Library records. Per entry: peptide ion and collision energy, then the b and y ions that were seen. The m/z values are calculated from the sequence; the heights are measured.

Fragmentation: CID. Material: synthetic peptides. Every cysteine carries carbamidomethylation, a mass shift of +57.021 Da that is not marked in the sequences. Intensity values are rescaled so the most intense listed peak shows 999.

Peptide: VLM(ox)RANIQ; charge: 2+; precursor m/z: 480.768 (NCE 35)
147.0764; 310 = y1
213.1598; 160 = b2
260.1605; 180 = y2
351.1918; 50 = b6^2
360.1952; 20 = b3
374.2034; 70 = y3
407.7338; 170 = b7^2
431.2342; 170 = y7^2
445.2405; 60 = y4
516.2963; 60 = b4
587.3334; 120 = b5
601.3416; 120 = y5
701.3763; 330 = b6
748.3770; 589 = y6
814.4604; 999 = b7
861.4611; 20 = y7

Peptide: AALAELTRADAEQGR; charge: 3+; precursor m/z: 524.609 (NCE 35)
232.1404; 30 = y2
256.1656; 130 = b3
280.6430; 20 = y5^2
327.2027; 110 = b4
338.1565; 20 = y6^2
360.1990; 80 = y3
373.6750; 20 = y7^2
413.7427; 220 = b8^2
449.2613; 150 = b9^2
451.7256; 200 = y8^2
456.2453; 100 = b5
489.2416; 120 = y4
502.2494; 360 = y9^2
506.7747; 160 = b10^2
542.2933; 90 = b11^2
558.7914; 470 = y10^2
560.2787; 170 = y5
569.3293; 110 = b6
606.8146; 40 = b12^2
623.3127; 589 = y11^2
658.8313; 679 = y12^2
670.3770; 100 = b7
675.3057; 150 = y6
715.3734; 999 = y13^2
746.3428; 180 = y7
750.8919; 50 = y14^2
826.4781; 30 = b8
897.5153; 20 = b9
1012.5422; 20 = b10

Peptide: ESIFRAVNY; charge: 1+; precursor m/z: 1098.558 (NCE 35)
477.2344; 10 = b4
622.3307; 50 = y5
633.3355; 240 = b5
704.3726; 70 = b6
769.3992; 60 = y6
803.4410; 150 = b7
882.4832; 70 = y7
917.4839; 699 = b8
969.5153; 999 = y8

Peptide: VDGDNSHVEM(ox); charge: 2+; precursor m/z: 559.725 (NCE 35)
166.0532; 120 = y1
215.1026; 250 = b2
272.1241; 30 = b3
295.0958; 80 = y2
387.1510; 200 = b4
394.1642; 90 = y3
412.6803; 10 = b8^2
424.1662; 20 = y7^2
452.6769; 340 = y8^2
477.2016; 30 = b9^2
501.1940; 200 = b5
510.1904; 420 = y9^2
531.2231; 120 = y4
588.2260; 20 = b6
618.2552; 240 = y5
725.2849; 140 = b7
732.2981; 290 = y6
824.3533; 380 = b8
847.3251; 50 = y7
904.3465; 999 = y8
953.3959; 629 = b9
1019.3735; 230 = y9

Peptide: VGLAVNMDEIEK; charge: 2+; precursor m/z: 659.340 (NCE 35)
270.1812; 70 = b3
276.1554; 30 = y2
341.2183; 190 = b4
389.2395; 40 = y3
439.6998; 10 = y7^2
440.2867; 160 = b5
489.2340; 20 = y8^2
518.2820; 60 = y4
524.7526; 20 = y9^2
554.3297; 30 = b6
581.2946; 140 = y10^2
609.8054; 40 = y11^2
633.3090; 220 = y5
685.3702; 30 = b7
764.3495; 220 = y6
800.3971; 40 = b8
878.3924; 999 = y7
929.4397; 30 = b9
977.4608; 569 = y8
1042.5238; 50 = b10
1048.4979; 360 = y9
1161.5820; 20 = y10
1171.5664; 60 = b11
1218.6035; 40 = y11

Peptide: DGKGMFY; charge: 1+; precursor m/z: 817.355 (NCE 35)
301.1506; 30 = b3
329.1496; 40 = y2
358.1721; 60 = b4
489.2126; 440 = b5
517.2115; 20 = y4
636.2810; 999 = b6
645.3065; 140 = y5
702.3279; 340 = y6

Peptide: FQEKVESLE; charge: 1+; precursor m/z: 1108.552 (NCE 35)
533.2719; 60 = b4
632.3402; 220 = b5
704.3825; 100 = y6
761.3828; 210 = b6
833.4251; 120 = y7
848.4149; 190 = b7
961.4989; 999 = b8

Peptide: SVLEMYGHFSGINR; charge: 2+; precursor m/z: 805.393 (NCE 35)
289.1619; 48 = y2
300.1918; 64 = b3
402.2459; 32 = y3
415.7170; 32 = y7^2
429.2344; 81 = b4
444.2278; 64 = y8^2
459.2674; 97 = y4
525.7594; 16 = y9^2
546.2994; 242 = y5
560.2748; 48 = b5
576.2631; 32 = b10^2
591.2797; 129 = y10^2
604.7739; 16 = b11^2
655.8010; 113 = y11^2
661.3159; 64 = b12^2
693.3679; 306 = y6
712.3430; 999 = y12^2
718.3373; 64 = b13^2
723.3382; 48 = b6
761.8772; 258 = y13^2
780.3597; 81 = b7
830.4268; 193 = y7
887.4482; 500 = y8
917.4186; 145 = b8
1050.5116; 419 = y9
1064.4869; 145 = b9
1151.5190; 81 = b10
1181.5520; 161 = y10
1208.5405; 32 = b11
1310.5946; 32 = y11
1321.6245; 64 = b12
1423.6787; 32 = y12
1435.6675; 81 = b13

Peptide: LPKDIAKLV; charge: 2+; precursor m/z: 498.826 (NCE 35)
211.1441; 70 = b2
231.1703; 130 = y2
339.2391; 50 = b3
359.2653; 40 = y3
383.7447; 300 = b7^2
393.7578; 539 = y7^2
430.3024; 50 = y4
440.2867; 789 = b8^2
442.2842; 999 = y8^2
454.2660; 60 = b4
543.3865; 60 = y5
567.3501; 50 = b5
638.3872; 100 = b6
658.4134; 120 = y6
766.4822; 300 = b7
786.5084; 110 = y7
879.5662; 20 = b8
883.5612; 30 = y8

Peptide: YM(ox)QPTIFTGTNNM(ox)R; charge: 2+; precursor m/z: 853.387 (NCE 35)
311.1060; 120 = b2
405.1822; 20 = y7^2
436.1973; 30 = y3
439.1646; 160 = b3
536.2173; 10 = b4
550.2402; 70 = y4
634.3086; 40 = y11^2
637.2650; 40 = b5
651.2879; 60 = y5
698.3379; 300 = y12^2
708.3093; 370 = y6
750.3491; 380 = b6
771.8556; 40 = y13^2
809.3571; 529 = y7
897.4175; 130 = b7
956.4254; 999 = y8
998.4652; 120 = b8
1055.4867; 30 = b9
1069.5095; 150 = y9
1156.5343; 40 = b10
1170.5571; 50 = y10
1267.6100; 929 = y11
1270.5773; 70 = b11
1384.6201; 20 = b12
1395.6686; 220 = y12
1531.6555; 30 = b13

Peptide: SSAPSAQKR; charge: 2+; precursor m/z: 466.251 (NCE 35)
175.1190; 90 = y1
246.1084; 20 = b3
295.1745; 20 = y5^2
303.2139; 30 = y2
343.7008; 999 = y6^2
379.1956; 539 = b8^2
422.7354; 90 = y8^2
430.1932; 120 = b5
431.2725; 50 = y3
502.3096; 60 = y4
589.3416; 90 = y5
686.3944; 420 = y6
757.4315; 80 = y7

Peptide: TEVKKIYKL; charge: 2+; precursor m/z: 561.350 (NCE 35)
231.0975; 140 = b2
260.1969; 50 = y2
330.1660; 40 = b3
396.7707; 10 = y6^2
423.2602; 60 = y3
431.7553; 20 = b7^2
446.3049; 450 = y7^2
458.2609; 10 = b4
495.8028; 999 = b8^2
510.8262; 30 = y8^2
536.3442; 60 = y4
586.3559; 30 = b5
664.4392; 130 = y5
699.4399; 70 = b6
792.5342; 110 = y6
862.5033; 120 = b7
891.6026; 130 = y7
990.5983; 10 = b8

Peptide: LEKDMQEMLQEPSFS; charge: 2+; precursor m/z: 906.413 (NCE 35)
340.1503; 10 = y3
371.2289; 20 = b3
437.2031; 539 = y4
486.2558; 40 = b4
503.2226; 20 = b8^2
566.2457; 170 = y5
617.2963; 80 = b5
688.3152; 30 = b11^2
694.3043; 150 = y6
736.8416; 30 = b12^2
745.3549; 160 = b6
780.3577; 90 = b13^2
785.3498; 50 = y13^2
807.3883; 250 = y7
849.8711; 40 = y14^2
853.8918; 370 = b14^2
874.3975; 200 = b7
938.4288; 130 = y8
1005.4380; 430 = b8
1067.4714; 90 = y9
1118.5221; 450 = b9
1195.5299; 50 = y10
1246.5806; 589 = b10
1326.5704; 20 = y11
1375.6232; 999 = b11
1441.5974; 20 = y12
1559.7080; 20 = b13
1569.6924; 10 = y13

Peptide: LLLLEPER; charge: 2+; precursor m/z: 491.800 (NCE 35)
175.1190; 10 = y1
227.1754; 400 = b2
340.2595; 280 = b3
378.7162; 230 = y6^2
401.2143; 330 = y3
435.2582; 20 = y7^2
453.3435; 200 = b4
530.2569; 490 = y4
582.3861; 210 = b5
643.3409; 509 = y5
756.4250; 999 = y6
808.4815; 10 = b7
869.5091; 20 = y7